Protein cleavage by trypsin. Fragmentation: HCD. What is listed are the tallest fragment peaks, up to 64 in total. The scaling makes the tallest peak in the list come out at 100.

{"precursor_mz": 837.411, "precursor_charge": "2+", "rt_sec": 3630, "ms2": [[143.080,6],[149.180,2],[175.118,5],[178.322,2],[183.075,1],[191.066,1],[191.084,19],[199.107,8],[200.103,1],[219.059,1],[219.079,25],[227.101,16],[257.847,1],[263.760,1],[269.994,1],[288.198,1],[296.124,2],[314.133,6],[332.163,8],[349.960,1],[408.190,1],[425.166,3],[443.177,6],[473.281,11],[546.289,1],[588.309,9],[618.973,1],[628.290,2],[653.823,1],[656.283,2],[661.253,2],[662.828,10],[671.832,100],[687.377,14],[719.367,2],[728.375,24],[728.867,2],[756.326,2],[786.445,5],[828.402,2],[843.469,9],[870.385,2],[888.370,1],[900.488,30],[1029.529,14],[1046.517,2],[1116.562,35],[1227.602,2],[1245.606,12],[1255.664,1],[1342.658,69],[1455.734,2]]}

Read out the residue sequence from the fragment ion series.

The uncharged mass of the precursor at m/z 837.411 (2+) is 1672.807 Da.

y-ion ladder, read starting at the C-terminus, from H2O plus a proton (19.018):
y1 175.118: +156.100 = R
y? 473.281: +298.163 = a stretch that the mass alone does not identify
y? 588.309: +115.028 = D
y? 687.377: +99.068 = V
y? 786.445: +99.068 = V
y? 843.469: +57.024 = G
y? 900.488: +57.019 = G
y? 1029.529: +129.041 = E
y? 1116.562: +87.033 = S
y? 1245.606: +129.044 = E
y? 1342.658: +97.052 = P
y? 1455.734: +113.076 = L/I
The last y ion falls 218.08 short of MH+, which corresponds to a gap, perhaps A + M(+15.99), or M + S

From a start of one proton (1.007), the b ions read from the N-terminal end:
b2 219.079: +218.072 = a gap, perhaps A + M(+15.99), or M + S
b3 332.163: +113.084 = L/I
b? 888.370: +556.207 = a stretch that the mass alone does not identify

These singly charged ions give only part of the sequence: (218.072 Da)LPESEGGVVD(298.163 Da)R. I and L are not distinguished.

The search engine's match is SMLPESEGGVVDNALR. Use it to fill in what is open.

218.072 = SM (calculated 218.073)
298.163 = NAL (calculated 298.164)
Its calculated mass is 1672.809 Da, and the precursor gives 1672.807.

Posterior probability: 99%
Marked peaks: y_1 = 175.12; a_2 = 191.08; PE-CO internal = 199.11; b_2 = 219.08; PE internal = 227.10; PES-H2O internal = 296.12; PES internal = 314.13; b_3 = 332.16; PESE internal = 443.18; y_4 = 473.28; y_5 = 588.31; y_13-H2O^2 = 662.83; y_13^2 = 671.83; y_6 = 687.38; y_14-H2O^2 = 719.37; y_14^2 = 728.38; b_7-H2O = 756.33; y_7 = 786.45; p-H2O^2 = 828.40; y_8 = 843.47; b_9 = 888.37; y_9 = 900.49; y_10 = 1029.53; y_11 = 1116.56; y_12-H2O = 1227.60; y_12 = 1245.61; y_13 = 1342.66; y_14 = 1455.73